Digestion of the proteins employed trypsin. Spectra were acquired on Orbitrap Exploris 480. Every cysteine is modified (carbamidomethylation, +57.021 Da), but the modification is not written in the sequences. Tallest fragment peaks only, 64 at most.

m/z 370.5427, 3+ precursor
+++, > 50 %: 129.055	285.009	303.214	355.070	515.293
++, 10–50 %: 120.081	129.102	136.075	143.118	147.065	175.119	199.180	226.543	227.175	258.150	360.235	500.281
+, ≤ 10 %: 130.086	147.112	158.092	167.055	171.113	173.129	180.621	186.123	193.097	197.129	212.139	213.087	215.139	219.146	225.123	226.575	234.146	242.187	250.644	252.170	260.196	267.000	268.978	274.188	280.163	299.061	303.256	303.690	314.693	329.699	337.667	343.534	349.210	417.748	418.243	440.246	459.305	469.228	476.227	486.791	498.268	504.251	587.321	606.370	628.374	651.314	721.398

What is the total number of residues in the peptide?
Length: 9 residues.

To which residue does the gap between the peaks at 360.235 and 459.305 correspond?
A gap of 99.070 fits valine (V), residue mass 99.068.

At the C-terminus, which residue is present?
R, arginine.

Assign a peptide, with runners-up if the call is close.
M[+15.9949]KIDFVGKR
Confidence in the match: 98%

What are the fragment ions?
- y1, 175.12
- y2, 303.21
- y3, 360.24
- y3 2+, 180.62
- y4, 459.31
- y5, 606.37
- y5 2+, 303.69
- y6, 721.40
- y7 2+, 417.75
- b4, 504.25
- b5, 651.31
- y1-NH3, 158.09
- b2-CH4SO, 212.14
- b5-CH4SO, 587.32
- precursor-CH4SO 3+, 349.21
- imm. F, 120.08

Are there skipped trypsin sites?
Missed cleavages: 2; C-terminal to K2 and K8.

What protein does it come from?
Protein-export membrane protein SecF (secF, H9UE73), residues 1 to 9.

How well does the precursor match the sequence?
The theoretical m/z is 370.5427, which gives an error of 0.0 ppm.